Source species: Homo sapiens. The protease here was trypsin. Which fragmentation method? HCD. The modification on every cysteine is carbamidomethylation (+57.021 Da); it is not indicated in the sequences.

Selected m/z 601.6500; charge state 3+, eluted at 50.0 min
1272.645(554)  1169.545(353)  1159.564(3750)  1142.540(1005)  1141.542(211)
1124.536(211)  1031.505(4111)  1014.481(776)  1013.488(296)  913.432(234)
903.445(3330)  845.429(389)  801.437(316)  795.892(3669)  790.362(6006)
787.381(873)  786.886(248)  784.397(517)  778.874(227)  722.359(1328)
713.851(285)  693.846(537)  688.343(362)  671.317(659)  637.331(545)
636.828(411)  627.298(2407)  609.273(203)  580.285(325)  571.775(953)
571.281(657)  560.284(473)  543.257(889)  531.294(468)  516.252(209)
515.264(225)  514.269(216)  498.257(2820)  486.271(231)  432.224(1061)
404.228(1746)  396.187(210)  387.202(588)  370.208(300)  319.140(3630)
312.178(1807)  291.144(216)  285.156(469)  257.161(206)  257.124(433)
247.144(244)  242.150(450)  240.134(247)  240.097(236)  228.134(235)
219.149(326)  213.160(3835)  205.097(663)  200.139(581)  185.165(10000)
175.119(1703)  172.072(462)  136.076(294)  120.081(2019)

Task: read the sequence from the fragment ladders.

The 3+ precursor ion, m/z 601.6500, has neutral mass 1801.928 Da.

y ladder, starting at 19.018 for water plus a proton, read from the C-terminus:
y1 175.119: +156.101 = R
y2 312.178: +137.059 = H
y3 498.257: +186.079 = W
y4 627.298: +129.041 = E
y5 790.362: +163.064 = Y
y6 903.445: +113.083 = L/I
y7 1031.505: +128.060 = Q
y8 1159.564: +128.059 = Q
y9 1272.645: +113.081 = L/I
Last y ion to MH+: 530.29 = unidentified residues

b ions read from the N-terminal end; the starting point is a proton (1.007):
b2 213.160: +212.153 = a gap consistent with L/I + V
b? 531.294: +318.134 = unidentified residues

Putting the steps together: <212.153><318.134>LQQLYEWHR. This is not a full sequence. Any L could be I.

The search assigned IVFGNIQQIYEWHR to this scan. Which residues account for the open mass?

212.153: IV, 212.152 by calculation
318.134: FGN, 318.133 by calculation
The peptide's calculated mass is 1801.926 Da.

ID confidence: 99%
Peak assignments:
120.081	immonium F
136.076	immonium Y
172.072	GN internal
175.119	y1
185.165	a2
200.139	NI-28 internal
205.097	FG internal
213.160	b2
219.149	VF-28 internal
228.134	NI internal
242.150	IQ internal
247.144	VF internal
257.124	QQ internal
285.156	GNI internal
312.178	y2
319.140	FGN internal
370.208	IQQ internal
432.224	FGNI internal
498.257	y3
514.269	b5-17
516.252	y7(2+)
531.294	b5
571.281	y8-18(2+)
571.775	y8-17(2+)
580.285	y8(2+)
627.298	y4
636.828	y9(2+)
637.331	y9(2+) iso1
693.846	y10(2+)
713.851	y11-17(2+)
722.359	y11(2+)
786.886	y12-18(2+)
787.381	y12-17(2+)
790.362	y5
795.892	y12(2+)
845.429	y13(2+)
903.445	y6
1013.488	y7-18
1014.481	y7-17
1031.505	y7
1141.542	y8-18
1142.540	y8-17
1159.564	y8
1272.645	y9